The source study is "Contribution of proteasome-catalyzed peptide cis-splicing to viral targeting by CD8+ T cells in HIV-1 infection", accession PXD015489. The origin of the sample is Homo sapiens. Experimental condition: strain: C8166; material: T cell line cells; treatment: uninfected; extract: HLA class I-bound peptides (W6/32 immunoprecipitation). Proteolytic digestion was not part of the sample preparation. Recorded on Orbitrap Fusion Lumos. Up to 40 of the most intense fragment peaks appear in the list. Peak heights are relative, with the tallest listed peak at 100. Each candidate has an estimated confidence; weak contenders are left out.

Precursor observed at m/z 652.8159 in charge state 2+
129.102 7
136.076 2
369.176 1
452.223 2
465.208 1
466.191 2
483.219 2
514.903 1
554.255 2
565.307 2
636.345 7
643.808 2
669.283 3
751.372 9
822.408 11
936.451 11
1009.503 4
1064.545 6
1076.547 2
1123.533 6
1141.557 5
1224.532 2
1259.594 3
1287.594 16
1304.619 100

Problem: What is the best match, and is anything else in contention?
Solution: (pyro)-QEKNADALRNY - 0.99

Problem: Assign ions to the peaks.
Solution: 136.076: Imm-Y, 369.176: b3, 452.223: y3, 465.208: b4-H2O, 466.191: b4-NH3, 483.219: b4, 554.255: b5, 565.307: y4, 636.345: y5, 643.808: prec-H2O++, 669.283: b6, 751.372: y6, 822.408: y7, 936.451: y8, 1009.503: b9, 1064.545: y9, 1304.619: prec

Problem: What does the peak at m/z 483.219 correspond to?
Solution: mz=483.219; ion=b4; description=the first 4 residues (QEKN), charge 1+

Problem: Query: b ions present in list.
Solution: b3, b4, b5, b6 and b9.